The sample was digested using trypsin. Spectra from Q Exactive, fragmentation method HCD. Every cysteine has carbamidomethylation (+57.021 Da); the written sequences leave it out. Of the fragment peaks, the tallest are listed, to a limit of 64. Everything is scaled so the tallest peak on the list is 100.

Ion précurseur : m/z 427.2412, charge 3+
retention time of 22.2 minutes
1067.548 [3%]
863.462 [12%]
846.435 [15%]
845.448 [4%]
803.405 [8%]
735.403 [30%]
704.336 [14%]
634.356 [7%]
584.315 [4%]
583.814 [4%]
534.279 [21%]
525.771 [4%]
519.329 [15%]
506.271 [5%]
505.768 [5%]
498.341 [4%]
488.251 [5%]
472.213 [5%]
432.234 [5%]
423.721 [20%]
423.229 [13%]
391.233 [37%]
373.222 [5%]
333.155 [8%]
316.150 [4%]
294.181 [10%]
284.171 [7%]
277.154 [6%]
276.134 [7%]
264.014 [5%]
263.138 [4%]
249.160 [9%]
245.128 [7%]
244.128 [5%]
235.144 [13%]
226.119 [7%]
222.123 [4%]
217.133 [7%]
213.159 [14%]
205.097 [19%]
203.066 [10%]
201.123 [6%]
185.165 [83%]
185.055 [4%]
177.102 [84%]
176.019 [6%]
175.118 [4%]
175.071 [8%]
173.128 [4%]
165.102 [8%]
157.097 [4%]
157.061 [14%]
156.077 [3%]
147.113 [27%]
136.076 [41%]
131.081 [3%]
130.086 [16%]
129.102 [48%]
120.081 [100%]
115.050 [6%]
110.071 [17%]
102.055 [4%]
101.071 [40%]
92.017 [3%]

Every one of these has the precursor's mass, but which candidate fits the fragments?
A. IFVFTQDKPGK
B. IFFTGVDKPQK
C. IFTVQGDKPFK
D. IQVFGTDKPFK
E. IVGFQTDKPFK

Choice E (IVGFQTDKPFK). The b and y ion matches total 2 for A, 2 for B, 6 for C, 7 for D and 13 for E.

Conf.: 0.99
Peak identities: immonium Q 101.071, immonium F 120.081, y1-H2O 129.102, y1-NH3 130.086, y1 147.113, int VG 157.097, int GF-CO 177.102, a2 185.165, int GF 205.097, b2 213.159, int PF-CO 217.133, int DK 244.128, int PF 245.128, int FQ 276.134, y2-NH3 277.154, y2 294.181, int GFQ 333.155, y3-H2O 373.222, y3 391.233, y7-H2O^2 423.229, y7-NH3^2 423.721, y7^2 432.234, int DKPF 488.251, y8^2 505.768, y8^2 iso1 506.271, y4 519.329, y9-NH3^2 525.771, y9^2 534.279, y10^2 583.814, y10^2 iso1 584.315, y5 634.356, y6 735.403, y7-H2O 845.448, y7-NH3 846.435, y7 863.462, y9 1067.548